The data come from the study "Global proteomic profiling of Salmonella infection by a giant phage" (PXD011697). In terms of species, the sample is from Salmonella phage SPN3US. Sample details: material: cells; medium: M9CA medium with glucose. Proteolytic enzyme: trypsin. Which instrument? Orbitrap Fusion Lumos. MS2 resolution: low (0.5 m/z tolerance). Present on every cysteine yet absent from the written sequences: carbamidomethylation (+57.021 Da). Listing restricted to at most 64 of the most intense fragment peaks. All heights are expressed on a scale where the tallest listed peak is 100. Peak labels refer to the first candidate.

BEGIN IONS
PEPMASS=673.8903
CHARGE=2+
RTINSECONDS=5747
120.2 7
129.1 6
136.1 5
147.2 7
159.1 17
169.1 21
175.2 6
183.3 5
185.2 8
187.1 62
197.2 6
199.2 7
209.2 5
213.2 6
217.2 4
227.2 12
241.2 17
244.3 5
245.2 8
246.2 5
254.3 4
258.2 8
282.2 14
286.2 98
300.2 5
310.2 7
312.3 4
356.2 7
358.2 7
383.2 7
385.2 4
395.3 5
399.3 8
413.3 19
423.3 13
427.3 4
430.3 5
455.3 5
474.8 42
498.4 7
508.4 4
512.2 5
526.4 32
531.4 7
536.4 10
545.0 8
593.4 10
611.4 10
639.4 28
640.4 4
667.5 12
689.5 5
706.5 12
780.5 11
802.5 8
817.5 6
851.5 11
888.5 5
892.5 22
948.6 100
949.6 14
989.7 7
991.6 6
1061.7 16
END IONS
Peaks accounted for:
y1	147.2
y2	310.2
y3	423.3
y4	536.4
y5	667.5
y6	780.5
y7	851.5
y8	948.6
y8^2	474.8
y9	1061.7
y9^2	531.4
b2	187.1
b3	286.2
b4	399.3
y1-H2O	129.1
b2-H2O	169.1
a2	159.1
a3	258.2
imm Y	136.1
y8 iso1	949.6
Candidate: DAVLPAIMLLYK [almost certain, 99%]
Calculated monoisotopic mass: 1345.7679 Da
Precursor error: -1.4 ppm
Share of listed intensity explained: 56%
Backbone bonds with an ion: 10 of 11
Measured neutral mass: 1345.766 Da